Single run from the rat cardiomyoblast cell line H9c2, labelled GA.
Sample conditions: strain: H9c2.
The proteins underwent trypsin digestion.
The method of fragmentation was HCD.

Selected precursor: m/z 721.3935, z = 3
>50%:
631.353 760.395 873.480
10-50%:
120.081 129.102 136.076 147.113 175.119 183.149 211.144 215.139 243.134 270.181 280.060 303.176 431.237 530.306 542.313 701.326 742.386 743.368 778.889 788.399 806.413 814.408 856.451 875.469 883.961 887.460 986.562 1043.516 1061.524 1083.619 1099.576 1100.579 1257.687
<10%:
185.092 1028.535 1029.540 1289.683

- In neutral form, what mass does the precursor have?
  The calculation (m/z − 1.00728) × 3 returns 2161.159 Da.

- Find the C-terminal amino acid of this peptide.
  Arginine, R.

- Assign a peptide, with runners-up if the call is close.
  VGIFSSQSVSSPLLETVQQR (confidence 0.90)

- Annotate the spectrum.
  Imm-F: 120.08
a2+: 129.10
y1+: 175.12
PL-CO internal: 183.15
SP internal: 185.09
PL internal: 211.14
LE-CO internal: 215.14
LE internal: 243.13
b3+: 270.18
y2+: 303.18
y3+: 431.24
y4+: 530.31
y9++: 542.31
y5+: 631.35
y6-H2O+: 742.39
y6-NH3+: 743.37
y6+: 760.40
b8-H2O+: 788.40
b8+: 806.41
y7-NH3+: 856.45
y7+: 873.48
b9-H2O+: 887.46
y8+: 986.56
b11-H2O+: 1061.52
y9+: 1083.62
y11+: 1257.69
b13+: 1289.68

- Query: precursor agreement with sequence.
  The calculated value is m/z 721.3866, and the resulting error is +9.6 ppm.